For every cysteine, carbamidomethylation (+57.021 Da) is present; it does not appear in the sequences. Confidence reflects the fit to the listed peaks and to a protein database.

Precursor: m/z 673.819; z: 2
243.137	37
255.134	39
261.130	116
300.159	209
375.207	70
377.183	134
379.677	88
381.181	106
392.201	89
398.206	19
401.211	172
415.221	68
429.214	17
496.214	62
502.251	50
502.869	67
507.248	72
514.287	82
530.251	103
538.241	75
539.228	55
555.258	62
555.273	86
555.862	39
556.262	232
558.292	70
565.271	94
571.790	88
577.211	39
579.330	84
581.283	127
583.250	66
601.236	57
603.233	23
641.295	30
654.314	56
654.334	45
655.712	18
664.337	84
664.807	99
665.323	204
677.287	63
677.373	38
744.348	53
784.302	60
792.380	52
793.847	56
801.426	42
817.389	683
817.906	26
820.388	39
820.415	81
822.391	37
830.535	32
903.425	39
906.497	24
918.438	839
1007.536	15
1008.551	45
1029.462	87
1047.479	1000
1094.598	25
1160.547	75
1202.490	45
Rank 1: N[Deamidated]ALETYVYNMK
Certainty: 95%
Alternative assignments: none in contention
PTMs: deamidation on N1
Chemical formula: C60H91N13O20S
Calculated monoisotopic mass: 1345.6224 Da
Cleavages seen: 7 of 10
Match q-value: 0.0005
Marked peaks:
mz,ion
392.201,y3
555.258,y4
654.334,y5
817.389,y6
918.438,y7
1047.479,y8
1160.547,y9
300.159,b3
530.251,b5
792.380,b7
261.130,y2-NH3
538.241,y4-NH3
1029.462,y8-H2O
571.790,y9-H2O++
502.251,a5
664.807,prec-H2O++
377.183,internal-VYN
415.221,internal-ALET
507.248,internal-LETY

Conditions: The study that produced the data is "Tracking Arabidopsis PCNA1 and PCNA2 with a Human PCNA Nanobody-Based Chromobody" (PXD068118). The sample was obtained from Arabidopsis thaliana. Cleaved with trypsin. MS/MS acquired on timsTOF Pro 2.